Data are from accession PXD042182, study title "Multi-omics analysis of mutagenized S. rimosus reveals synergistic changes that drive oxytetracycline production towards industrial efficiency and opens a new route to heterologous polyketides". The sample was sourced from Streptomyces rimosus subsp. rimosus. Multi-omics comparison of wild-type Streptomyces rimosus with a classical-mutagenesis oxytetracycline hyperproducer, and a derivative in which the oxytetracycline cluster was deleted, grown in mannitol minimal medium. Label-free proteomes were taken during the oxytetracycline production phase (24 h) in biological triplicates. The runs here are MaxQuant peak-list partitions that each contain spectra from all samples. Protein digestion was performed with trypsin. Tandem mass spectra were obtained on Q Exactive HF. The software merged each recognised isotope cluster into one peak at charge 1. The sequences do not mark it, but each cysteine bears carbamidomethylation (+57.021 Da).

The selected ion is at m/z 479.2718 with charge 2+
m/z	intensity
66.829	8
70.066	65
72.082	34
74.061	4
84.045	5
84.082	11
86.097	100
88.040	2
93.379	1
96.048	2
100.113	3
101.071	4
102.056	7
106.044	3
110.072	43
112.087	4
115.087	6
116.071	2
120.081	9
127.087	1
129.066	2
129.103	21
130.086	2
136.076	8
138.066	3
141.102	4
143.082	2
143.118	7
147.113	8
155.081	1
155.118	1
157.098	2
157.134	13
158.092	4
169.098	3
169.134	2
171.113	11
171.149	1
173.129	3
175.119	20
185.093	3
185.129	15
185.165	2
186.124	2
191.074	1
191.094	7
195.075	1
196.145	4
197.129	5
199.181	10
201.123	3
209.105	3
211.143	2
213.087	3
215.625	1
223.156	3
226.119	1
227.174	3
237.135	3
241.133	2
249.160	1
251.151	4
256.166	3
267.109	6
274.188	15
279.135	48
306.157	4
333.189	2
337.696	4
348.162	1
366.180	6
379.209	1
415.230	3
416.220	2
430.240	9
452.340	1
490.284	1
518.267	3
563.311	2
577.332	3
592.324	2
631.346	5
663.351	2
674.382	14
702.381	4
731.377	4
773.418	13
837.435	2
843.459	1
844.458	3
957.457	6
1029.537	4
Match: LAAAIEDVR 99%
Formula: C41H72N12O14; Calculated mass: 956.5291 Da; Mass error: -0.1 ppm; Intensity explained: 36%; Observed mass: 956.529 Da; Order taken from the database: I5-D7
Peak labels:
m/z 72.08: imm(V)
m/z 84.05: imm(E-H2O)
m/z 86.10: imm(L/I)
m/z 88.04: imm(D)
m/z 102.06: imm(E)
m/z 112.09: imm(R-NH3)
m/z 157.13: a2
m/z 158.09: y1-NH3
m/z 175.12: y1
m/z 185.13: b2
m/z 256.17: b3
m/z 274.19: y2
m/z 631.35: y5
m/z 702.38: y6
m/z 773.42: y7
m/z 844.46: y8